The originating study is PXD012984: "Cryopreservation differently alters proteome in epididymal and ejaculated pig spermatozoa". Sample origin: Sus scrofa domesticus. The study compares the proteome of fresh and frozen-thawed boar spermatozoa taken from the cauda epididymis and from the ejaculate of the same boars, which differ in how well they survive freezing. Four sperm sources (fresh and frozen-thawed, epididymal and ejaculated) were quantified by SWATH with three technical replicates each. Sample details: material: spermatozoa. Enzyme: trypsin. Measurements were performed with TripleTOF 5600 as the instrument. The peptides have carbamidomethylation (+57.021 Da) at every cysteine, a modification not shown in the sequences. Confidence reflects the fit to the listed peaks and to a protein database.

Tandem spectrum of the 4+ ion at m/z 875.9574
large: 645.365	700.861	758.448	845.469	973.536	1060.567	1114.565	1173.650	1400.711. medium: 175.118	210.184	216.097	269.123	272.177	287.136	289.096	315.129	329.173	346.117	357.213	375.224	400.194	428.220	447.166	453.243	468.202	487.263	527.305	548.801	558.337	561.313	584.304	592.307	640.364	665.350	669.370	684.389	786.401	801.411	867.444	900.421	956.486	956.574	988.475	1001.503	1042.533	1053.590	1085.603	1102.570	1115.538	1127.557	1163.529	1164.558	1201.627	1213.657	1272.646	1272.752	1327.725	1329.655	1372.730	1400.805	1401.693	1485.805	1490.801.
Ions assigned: y1 at 175.118; int(SQ) at 216.097; int(SQA-18) at 269.123; int(SQA) at 287.136; int(CQ) at 289.096; int(QGE) at 315.129; int(CQG) at 346.117; y5 at 558.337; b11-18^2 at 592.307; y6 at 645.365; b13^2 at 700.861; y7 at 758.448; y8 at 845.469; y9 at 973.536; b9 at 1001.503; y20-17^2 at 1042.533; y10 at 1060.567; b10 at 1114.565; b22^2 at 1164.558; y11 at 1173.650; b11 at 1201.627; y12 at 1272.752; y26-18^2 at 1327.725; b12 at 1329.655; b13 at 1400.711; y14 at 1400.805
Hits:
- ALTEEERATLSQALCQGELGAVLSQSLSQAALR, probability 0.90
PTMs: only the fixed ones | Elemental formula: C146H250N44O53S | Theoretical neutral mass: 3499.7941 Da | Error: +1.8 ppm | Explained intensity: 60% | Bonds covered: 15 of 32 | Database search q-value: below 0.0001 | Neutral mass: 3499.800 Da | Stretches of unproven order: A1-T9, L14-L19, G20-A21, Q29-L32